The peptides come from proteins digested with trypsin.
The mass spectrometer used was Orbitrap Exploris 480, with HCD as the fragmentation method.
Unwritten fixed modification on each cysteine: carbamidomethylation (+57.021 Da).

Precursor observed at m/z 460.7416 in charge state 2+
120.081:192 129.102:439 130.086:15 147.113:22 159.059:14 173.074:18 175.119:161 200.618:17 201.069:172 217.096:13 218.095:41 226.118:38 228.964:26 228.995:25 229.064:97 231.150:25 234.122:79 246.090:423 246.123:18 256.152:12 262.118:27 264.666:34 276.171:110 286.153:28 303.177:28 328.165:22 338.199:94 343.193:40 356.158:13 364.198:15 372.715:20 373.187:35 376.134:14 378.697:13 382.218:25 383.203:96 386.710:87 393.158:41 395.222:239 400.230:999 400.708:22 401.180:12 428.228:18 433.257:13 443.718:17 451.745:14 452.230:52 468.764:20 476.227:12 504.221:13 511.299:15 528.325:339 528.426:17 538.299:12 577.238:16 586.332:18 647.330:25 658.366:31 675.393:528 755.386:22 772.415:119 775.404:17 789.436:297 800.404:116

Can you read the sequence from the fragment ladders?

Precursor: m/z 460.7416; charge: 2+; neutral mass: 919.469 Da.

y series (read from the C-terminus; start 19.018, water plus a proton):
y1 175.119: +156.101 = R
y2 303.177: +128.058 = Q
y3 400.230: +97.053 = P
y4 528.325: +128.095 = K
y5 675.393: +147.068 = F
y6 789.436: +114.043 = N
From the last y ion to the whole peptide (MH+): 131.04 = M

Reading from the N-terminal end, the b series starts at a proton (1.007):
b2 246.090: +245.083 = a gap that fits M + N (order open)
b3 393.158: +147.068 = F

The peptide matched here is MNFKPQR; its mass is calculated as 919.470 Da.

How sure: 0.99
Assigned peaks:
- y_1, 175.12
- y_2, 303.18
- y_3, 400.23
- y_4, 528.33
- y_4^2+, 264.67
- y_5, 675.39
- y_5^2+, 338.20
- y_6, 789.44
- y_6^2+, 395.22
- b_2, 246.09
- b_3, 393.16
- y_2-NH3, 286.15
- y_3-H2O, 382.22
- y_3-NH3, 383.20
- y_4-NH3, 511.30
- y_4-NH3^2+, 256.15
- y_5-NH3, 658.37
- y_6-NH3, 772.42
- y_6-NH3^2+, 386.71
- b_2-NH3, 229.06
- b_3-NH3, 376.13
- a_2, 218.10
- precursor-NH3^2+, 452.23
- internal-PQ, 226.12
- internal-NF-CO, 234.12
- internal-NF, 262.12
- internal-FK, 276.17
- F immonium, 120.08